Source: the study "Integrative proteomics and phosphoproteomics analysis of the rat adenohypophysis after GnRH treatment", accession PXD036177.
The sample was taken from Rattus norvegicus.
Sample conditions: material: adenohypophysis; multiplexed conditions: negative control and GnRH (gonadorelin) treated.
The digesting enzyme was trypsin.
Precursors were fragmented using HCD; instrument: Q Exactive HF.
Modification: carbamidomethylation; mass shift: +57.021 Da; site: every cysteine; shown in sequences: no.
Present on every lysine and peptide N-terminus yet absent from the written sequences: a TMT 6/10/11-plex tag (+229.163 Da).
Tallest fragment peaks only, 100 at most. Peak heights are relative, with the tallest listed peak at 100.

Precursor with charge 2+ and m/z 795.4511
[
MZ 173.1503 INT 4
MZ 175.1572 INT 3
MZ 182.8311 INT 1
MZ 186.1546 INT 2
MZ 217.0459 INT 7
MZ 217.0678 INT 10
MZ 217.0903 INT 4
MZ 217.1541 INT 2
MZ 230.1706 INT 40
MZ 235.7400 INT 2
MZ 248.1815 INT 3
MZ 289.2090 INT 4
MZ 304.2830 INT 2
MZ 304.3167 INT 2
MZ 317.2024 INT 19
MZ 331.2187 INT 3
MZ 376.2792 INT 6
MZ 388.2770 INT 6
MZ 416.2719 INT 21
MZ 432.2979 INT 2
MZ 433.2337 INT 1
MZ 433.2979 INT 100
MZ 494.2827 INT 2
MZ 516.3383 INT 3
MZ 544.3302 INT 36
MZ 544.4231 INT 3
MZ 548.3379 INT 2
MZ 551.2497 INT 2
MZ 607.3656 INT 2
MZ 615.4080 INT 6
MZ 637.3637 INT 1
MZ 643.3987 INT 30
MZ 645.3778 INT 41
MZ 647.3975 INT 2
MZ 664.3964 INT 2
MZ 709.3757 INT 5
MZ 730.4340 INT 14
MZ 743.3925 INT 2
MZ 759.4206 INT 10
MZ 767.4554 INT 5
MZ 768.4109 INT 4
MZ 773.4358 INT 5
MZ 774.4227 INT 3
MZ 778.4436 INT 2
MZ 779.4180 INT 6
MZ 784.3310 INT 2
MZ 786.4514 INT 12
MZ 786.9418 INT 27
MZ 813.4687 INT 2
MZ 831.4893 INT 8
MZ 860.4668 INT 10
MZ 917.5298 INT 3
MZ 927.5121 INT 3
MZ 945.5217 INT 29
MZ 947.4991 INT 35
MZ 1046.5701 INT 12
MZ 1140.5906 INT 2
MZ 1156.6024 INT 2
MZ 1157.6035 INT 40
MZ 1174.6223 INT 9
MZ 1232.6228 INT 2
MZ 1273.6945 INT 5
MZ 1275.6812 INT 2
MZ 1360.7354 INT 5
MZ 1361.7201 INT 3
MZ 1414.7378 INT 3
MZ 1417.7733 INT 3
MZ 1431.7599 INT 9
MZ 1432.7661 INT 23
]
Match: SVQVSTNPDGK
Match confidence: 99%
Modifications: only the fixed ones | Calculated mass: 1588.8826 Da | Error: +3.2 ppm | Cleavages seen: 9 of 10 | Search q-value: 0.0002 | Precursor neutral mass: 1588.888 Da | Order taken from the database: P8-D9
Peak assignments: 230.17 -> tag ion; 289.21 -> a1; 317.20 -> b1; 376.28 -> y1; 388.28 -> a2; 416.27 -> b2; 433.30 -> y2; 516.34 -> a3; 544.33 -> b3; 615.41 -> a4; 643.40 -> b4; 645.38 -> y4; 730.43 -> b5; 759.42 -> y5; 786.45 -> prec-H2O++; 786.94 -> prec-NH3++; 813.47 -> b6-H2O; 860.47 -> y6; 917.53 -> a7; 927.51 -> b7-H2O; 945.52 -> b7; 947.50 -> y7; 1046.57 -> y8; 1157.60 -> b9; 1174.62 -> y9; 1273.69 -> y10